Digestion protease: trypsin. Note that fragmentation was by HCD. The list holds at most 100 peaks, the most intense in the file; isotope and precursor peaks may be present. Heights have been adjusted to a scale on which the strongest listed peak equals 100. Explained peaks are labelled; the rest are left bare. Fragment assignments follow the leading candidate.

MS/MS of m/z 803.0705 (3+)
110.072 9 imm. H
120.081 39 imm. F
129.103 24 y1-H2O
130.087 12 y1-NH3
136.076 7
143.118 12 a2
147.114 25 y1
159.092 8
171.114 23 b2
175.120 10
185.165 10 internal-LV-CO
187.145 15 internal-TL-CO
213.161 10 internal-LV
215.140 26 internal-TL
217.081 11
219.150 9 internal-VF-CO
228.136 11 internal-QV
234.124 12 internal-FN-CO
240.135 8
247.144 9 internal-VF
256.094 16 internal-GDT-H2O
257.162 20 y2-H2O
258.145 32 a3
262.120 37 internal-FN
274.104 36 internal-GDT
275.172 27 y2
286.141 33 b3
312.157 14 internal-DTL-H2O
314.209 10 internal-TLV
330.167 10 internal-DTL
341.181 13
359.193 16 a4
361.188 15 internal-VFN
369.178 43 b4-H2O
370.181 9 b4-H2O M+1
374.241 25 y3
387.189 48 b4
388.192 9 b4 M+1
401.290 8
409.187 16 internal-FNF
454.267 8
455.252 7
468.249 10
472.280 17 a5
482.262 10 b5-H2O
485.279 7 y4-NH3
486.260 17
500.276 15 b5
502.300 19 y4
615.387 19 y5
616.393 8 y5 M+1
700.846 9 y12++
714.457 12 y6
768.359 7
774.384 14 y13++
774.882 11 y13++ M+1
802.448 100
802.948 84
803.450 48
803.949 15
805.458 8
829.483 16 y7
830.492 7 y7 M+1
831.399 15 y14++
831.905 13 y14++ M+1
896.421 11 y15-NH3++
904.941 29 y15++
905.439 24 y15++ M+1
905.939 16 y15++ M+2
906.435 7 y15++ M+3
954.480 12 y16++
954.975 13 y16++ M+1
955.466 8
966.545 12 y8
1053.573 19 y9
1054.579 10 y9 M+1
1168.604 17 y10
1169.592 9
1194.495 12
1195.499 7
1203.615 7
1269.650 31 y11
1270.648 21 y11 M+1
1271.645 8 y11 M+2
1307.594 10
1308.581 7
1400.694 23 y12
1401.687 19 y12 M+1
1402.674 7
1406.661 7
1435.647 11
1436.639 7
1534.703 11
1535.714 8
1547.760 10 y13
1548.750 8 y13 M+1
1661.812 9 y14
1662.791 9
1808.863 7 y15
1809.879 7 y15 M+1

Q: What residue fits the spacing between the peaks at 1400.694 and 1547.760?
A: The distance between the peaks is 147.066, which fits the residue mass of phenylalanine (F), 147.068.

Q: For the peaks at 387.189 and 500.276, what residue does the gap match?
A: With a residue mass of 113.084, leucine or isoleucine (L/I) matches the gap of 113.087.

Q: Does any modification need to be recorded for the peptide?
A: The answer is no.

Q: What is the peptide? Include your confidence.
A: IGDTLVFNFMTDSHDVLQVQK
How sure: very high, 99%

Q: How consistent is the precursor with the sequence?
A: We calculate m/z 803.0703, so the error is +0.3 ppm.